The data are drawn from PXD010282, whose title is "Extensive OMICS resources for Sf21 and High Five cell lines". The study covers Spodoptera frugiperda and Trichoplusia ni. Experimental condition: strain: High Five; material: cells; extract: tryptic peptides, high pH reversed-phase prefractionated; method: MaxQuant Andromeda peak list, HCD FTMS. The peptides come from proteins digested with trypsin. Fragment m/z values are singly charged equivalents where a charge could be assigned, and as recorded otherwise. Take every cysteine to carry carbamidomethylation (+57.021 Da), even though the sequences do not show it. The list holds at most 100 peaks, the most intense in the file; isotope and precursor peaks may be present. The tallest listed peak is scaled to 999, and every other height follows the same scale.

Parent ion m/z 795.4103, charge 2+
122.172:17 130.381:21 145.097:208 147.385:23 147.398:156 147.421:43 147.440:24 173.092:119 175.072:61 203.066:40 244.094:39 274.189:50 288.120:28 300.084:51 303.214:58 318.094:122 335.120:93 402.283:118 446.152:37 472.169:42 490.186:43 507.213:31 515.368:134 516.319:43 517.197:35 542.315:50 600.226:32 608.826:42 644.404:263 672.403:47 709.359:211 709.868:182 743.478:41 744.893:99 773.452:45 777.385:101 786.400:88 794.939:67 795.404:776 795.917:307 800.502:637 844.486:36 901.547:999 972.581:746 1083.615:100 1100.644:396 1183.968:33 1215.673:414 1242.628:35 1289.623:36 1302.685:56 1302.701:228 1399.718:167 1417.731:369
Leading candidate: TAN[Deamidated]SDQATGVEIVRK (99%)
Elemental formula: C65H112N20O26
Precursor error: +0.2 ppm
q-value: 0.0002
Explained peaks: 303.214 -> y2+, 402.283 -> y3+, 515.368 -> y4+, 644.404 -> y5+, 743.478 -> y6+, 800.502 -> y7+, 901.547 -> y8+, 972.581 -> y9+, 1100.644 -> y10+, 1215.673 -> y11+, 1302.701 -> y12+, 1417.731 -> y13+, 744.893 -> y14++, 173.092 -> b2+, 288.120 -> b3+, 1083.615 -> y10-NH3+, 542.315 -> y10-NH3++, 1399.718 -> y13-H2O+, 472.169 -> b5-H2O+, 600.226 -> b6-H2O+, 145.097 -> a2+, 786.400 -> prec-H2O++, 175.072 -> int(N[Deamidated]S-CO), 203.066 -> int(N[Deamidated]S), 244.094 -> int(DQ), 300.084 -> int(N[Deamidated]SD-H2O), 318.094 -> int(N[Deamidated]SD), 446.152 -> int(N[Deamidated]SDQ)